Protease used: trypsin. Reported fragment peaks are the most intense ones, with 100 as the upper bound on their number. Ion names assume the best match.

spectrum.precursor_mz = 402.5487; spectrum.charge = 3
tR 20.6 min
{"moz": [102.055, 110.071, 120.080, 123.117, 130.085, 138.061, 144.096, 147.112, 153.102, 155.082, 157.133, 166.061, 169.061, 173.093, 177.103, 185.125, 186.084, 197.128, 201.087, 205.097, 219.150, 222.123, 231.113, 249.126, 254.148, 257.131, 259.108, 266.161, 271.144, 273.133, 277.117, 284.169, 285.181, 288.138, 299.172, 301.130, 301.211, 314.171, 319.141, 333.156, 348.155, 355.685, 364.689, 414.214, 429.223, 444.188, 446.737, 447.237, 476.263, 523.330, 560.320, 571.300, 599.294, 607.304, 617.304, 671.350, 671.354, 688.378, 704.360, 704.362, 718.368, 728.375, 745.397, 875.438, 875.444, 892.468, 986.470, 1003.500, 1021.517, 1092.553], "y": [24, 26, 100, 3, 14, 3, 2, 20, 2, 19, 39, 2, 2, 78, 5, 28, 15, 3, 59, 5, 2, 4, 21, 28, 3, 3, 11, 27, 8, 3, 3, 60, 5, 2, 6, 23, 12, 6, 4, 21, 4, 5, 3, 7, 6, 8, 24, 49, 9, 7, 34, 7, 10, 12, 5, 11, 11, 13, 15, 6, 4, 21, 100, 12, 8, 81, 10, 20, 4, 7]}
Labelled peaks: y1 at 147.11, y2 at 284.17, y3 at 447.24, y4 at 560.32, y5 at 688.38, y6 at 745.40, y7 at 892.47, y7^2 at 446.74, y8 at 1021.52, y9 at 1092.55, b2 at 185.13, b3 at 314.17, y1-NH3 at 130.09, y2-H2O at 266.16, y3-H2O at 429.22, y5-NH3 at 671.35, y6-NH3 at 728.38, y6-NH3^2 at 364.69, y7-NH3 at 875.44, y8-H2O at 1003.50, a2 at 157.13, int. AE-CO at 173.09, int. FG-CO at 177.10, int. AE at 201.09, int. FG at 205.10, int. EF-H2O at 259.11, int. YH-CO at 273.13, int. EF at 277.12, int. GQL at 299.17, int. YH at 301.13, int. FGQ at 333.16, int. AEF at 348.16, int. LYH at 414.21, E immonium at 102.06, H immonium at 110.07, F immonium at 120.08
Proposed peptide: IAEFGQLYHK (near certain, 99%)
Modified residues: none
Molecular formula: C57H84N14O15
Calculated mass: 1204.6241 Da
Mass error: +0.2 ppm
Backbone bonds with an ion: 9 of 9
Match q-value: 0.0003
Order taken from the database: none